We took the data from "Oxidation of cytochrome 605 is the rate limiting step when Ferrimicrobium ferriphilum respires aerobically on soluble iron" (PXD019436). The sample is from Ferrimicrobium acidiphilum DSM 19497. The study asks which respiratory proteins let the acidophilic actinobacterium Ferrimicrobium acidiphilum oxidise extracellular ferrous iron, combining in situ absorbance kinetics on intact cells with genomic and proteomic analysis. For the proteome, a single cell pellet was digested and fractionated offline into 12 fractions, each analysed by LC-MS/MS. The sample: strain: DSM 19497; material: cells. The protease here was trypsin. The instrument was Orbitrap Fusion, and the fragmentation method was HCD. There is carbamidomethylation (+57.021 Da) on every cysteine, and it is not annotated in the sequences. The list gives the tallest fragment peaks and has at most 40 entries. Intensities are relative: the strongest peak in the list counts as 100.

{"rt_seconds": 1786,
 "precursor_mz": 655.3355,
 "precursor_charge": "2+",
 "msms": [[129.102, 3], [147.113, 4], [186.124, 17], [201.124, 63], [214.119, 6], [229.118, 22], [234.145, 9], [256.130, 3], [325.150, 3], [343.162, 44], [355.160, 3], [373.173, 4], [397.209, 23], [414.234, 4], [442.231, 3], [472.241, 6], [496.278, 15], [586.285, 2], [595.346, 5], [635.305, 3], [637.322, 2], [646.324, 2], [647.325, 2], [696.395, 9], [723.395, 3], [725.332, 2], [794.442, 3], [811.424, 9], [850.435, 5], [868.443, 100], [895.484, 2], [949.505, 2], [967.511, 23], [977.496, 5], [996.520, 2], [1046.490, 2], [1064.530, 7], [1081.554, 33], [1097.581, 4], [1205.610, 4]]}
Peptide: DINVGDTVVYSK (0.99)
Modifications: none
Calculated monoisotopic mass: 1308.6561 Da
Explained intensity: 89%
Cleavages seen: 10 of 11
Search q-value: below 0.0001
Organism: Ferrimicrobium acidiphilum
Precursor neutral mass: 1308.656 Da
Specificity: one end was not made by the enzyme
Labelled peaks:
  129.102 y1-H2O+
  147.113 y1+
  186.124 internal NV-CO
  201.124 a2+
  214.119 internal NV
  229.118 b2+
  234.145 y2+
  325.150 b3-H2O+
  343.162 b3+
  373.173 internal VGDT
  397.209 y3+
  414.234 a4+
  442.231 b4+
  496.278 y4+
  595.346 y5+
  696.395 y6+
  811.424 y7+
  850.435 y8-H2O+
  868.443 y8+
  949.505 y9-H2O+
  967.511 y9+
  1064.530 y10-NH3+
  1081.554 y10+